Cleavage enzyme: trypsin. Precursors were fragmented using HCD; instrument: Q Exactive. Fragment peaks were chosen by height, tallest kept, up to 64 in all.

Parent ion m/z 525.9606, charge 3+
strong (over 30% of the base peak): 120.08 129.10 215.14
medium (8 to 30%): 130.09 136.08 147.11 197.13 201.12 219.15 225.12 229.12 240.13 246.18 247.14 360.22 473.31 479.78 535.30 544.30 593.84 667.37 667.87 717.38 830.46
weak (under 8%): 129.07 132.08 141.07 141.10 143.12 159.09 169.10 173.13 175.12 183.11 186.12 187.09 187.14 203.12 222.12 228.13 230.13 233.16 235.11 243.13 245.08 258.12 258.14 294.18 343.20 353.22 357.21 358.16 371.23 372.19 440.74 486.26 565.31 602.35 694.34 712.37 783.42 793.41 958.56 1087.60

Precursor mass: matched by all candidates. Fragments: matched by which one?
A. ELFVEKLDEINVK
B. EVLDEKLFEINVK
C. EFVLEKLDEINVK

(A)

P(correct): 99%
Annotated peaks:
- 120.08: Imm-F
- 129.10: y1-H2O
- 130.09: y1-NH3
- 147.11: y1
- 201.12: internal VE-CO
- 215.14: a2
- 219.15: internal FV-CO
- 225.12: b2-H2O
- 228.13: internal IN
- 229.12: internal VE
- 240.13: internal EK-H2O
- 243.13: b2
- 245.08: internal DE
- 246.18: y2
- 247.14: internal FV
- 258.14: internal EK
- 343.20: y3-NH3
- 353.22: internal EKL-H2O
- 357.21: internal VEK
- 358.16: internal LDE
- 360.22: y3
- 371.23: internal EKL
- 372.19: b3-H2O
- 473.31: y4
- 479.78: y8^2
- 486.26: internal EKLD
- 535.30: y9-H2O^2
- 544.30: y9^2
- 593.84: y10^2
- 602.35: y5
- 667.37: y11^2
- 667.87: y11^2 iso1
- 717.38: y6
- 830.46: y7
- 958.56: y8
- 1087.60: y9